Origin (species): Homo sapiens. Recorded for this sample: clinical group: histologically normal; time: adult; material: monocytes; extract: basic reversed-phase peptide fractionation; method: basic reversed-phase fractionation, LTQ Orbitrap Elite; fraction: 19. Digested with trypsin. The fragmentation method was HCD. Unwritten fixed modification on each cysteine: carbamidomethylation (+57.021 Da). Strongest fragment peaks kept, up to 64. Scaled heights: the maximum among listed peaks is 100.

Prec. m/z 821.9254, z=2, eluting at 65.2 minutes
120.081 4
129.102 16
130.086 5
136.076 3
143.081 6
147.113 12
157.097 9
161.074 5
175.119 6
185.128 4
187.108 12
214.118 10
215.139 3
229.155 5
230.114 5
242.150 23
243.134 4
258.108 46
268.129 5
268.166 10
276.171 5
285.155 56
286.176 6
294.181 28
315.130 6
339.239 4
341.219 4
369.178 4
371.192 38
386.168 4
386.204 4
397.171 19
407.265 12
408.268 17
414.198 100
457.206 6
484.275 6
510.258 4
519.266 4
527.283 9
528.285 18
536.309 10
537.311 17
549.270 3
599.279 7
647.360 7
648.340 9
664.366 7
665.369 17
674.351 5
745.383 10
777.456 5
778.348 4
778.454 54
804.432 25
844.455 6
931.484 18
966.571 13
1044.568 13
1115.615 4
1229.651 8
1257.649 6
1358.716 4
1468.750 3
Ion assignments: y1 +R = 175.119, y5 = 674.351, y6 +A = 745.383, y7 +V = 844.455, y8 +S = 931.484, y9 +L = 1044.568, y10 +A = 1115.615, y11 +N = 1229.651, b1 +(carb)-V = 143.081, b2 +A = 214.118, b3 +A = 285.155, b4 +E = 414.198, b6 +NA = 599.279, y4-17 = 528.285, a4 = 386.204, internal AEN = 315.130, internal EQI = 371.192, internal AAEN = 386.168
Leading candidate: (carb)-VAAENALSVAEEQIR (99%)
PTMs: carbamylation on the N-terminus | Molecular formula: C68H115N21O26 | Theoretical neutral mass: 1641.8322 Da | Precursor mass error: +2.5 ppm | Share of listed intensity explained: 40% | Cleavages seen: 11 of 14 | From protein: Golgin subfamily B member 1 (GOLGB1, Q14789) | Position in protein: 3165-3179 | Measured neutral mass: 1641.836 Da | Residues the ladder does not order: E11-I14